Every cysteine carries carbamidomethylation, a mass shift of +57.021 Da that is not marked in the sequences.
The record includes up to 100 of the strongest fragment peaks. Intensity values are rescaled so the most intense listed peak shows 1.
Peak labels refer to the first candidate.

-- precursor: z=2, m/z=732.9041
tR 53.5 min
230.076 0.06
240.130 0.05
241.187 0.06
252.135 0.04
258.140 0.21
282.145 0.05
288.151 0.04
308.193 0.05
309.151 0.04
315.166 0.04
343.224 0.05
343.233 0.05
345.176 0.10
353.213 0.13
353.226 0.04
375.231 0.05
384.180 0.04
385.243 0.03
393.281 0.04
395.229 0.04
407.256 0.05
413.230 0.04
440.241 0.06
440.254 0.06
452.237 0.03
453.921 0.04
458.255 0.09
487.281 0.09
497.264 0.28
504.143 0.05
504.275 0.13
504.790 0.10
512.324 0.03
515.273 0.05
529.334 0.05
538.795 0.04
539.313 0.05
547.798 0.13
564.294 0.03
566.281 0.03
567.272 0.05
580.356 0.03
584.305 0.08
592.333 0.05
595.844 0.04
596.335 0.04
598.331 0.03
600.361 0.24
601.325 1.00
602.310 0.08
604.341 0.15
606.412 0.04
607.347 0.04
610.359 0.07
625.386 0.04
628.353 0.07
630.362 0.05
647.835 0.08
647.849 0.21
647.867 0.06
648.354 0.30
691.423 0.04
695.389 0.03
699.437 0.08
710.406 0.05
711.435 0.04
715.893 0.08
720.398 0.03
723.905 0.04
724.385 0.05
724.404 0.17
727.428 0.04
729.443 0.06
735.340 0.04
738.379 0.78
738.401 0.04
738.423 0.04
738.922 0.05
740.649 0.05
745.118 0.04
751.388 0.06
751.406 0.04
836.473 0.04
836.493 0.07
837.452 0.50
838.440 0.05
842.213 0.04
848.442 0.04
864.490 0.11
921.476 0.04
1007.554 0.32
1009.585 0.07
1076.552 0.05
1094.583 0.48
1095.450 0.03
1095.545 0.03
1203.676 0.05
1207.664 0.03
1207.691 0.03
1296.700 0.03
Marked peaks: y3 (375.231), y4 (504.275), y5 (601.325), y6 (738.379), y7 (837.452), y9 (1007.554), y10 (1094.583), y10²⁺ (547.798), y11 (1207.691), y11²⁺ (604.341), y12²⁺ (647.867), b3 (258.140), b5 (458.255), b6 (515.273), b7 (628.353), b8 (727.428), b9 (864.490), b12 (1203.676), y5-NH3 (584.305), y10-H2O²⁺ (538.795), y13-H2O²⁺ (695.389), b3-H2O (240.130), b4-H2O (353.213), b5-H2O (440.254), b6-H2O (497.264), b7-H2O (610.359), a6 (487.281), a8 (699.437), a9 (836.493), p-H2O²⁺ (723.905), p-NH3²⁺ (724.404), SLS internal (288.151), SLSG internal (345.176)
Top hit: GLSLSGIVHPELSR
Match probability: 0.50
Next best: GLSLSGLVHPELSR [0.50]
The sequence fits with Ile and with Leu.
Observed mass: 1463.794 Da

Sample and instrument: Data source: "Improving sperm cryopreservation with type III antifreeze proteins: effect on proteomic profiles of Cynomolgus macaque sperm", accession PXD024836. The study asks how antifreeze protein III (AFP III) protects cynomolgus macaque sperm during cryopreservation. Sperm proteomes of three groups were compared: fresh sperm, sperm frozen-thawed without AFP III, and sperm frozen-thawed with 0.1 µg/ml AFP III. Sample conditions: organism: Macaca fascicularis; material: sperm. Proteolysis was carried out with trypsin. For these measurements the instrument was timsTOF Pro.